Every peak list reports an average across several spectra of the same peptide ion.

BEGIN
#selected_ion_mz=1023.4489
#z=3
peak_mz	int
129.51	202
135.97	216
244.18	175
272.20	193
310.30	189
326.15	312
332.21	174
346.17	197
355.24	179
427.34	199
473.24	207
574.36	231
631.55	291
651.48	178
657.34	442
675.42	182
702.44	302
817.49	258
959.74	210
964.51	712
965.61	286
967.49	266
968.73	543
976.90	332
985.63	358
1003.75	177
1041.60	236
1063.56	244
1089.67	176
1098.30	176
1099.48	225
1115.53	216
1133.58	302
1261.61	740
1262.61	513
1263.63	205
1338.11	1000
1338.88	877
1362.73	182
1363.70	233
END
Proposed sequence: ANC[Carbamidomethyl]PMSGGSSLAPLDTM[Oxidation]TPTVFDNDYYK (prob. 90%)
Mods: carbamidomethylation on C3 and oxidation on M17; Explained intensity: 47%; Order not fixed by the main ion series: A1-C3, P4-M5, S6-A12, P13-M17, P19-T20, N24-D25, Y27-K28
Peak labels: 310.30 y2, 473.24 y3, 702.44 y5, 817.49 y6, 964.51 y7, 1063.56 y8, 1261.61 y10, 631.55 y10²⁺, 1362.73 y11, 968.73 y16²⁺, 346.17 b3, 574.36 b5, 1133.58 b12, 1003.75 b20²⁺, 959.74 y16-H2O²⁺, 1115.53 b12-H2O, 965.61 y7+i, 1262.61 y10+i

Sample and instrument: Organism of origin: Zea mays. Fragmentation type: HCD. MS2 resolution: low (0.5 m/z tolerance).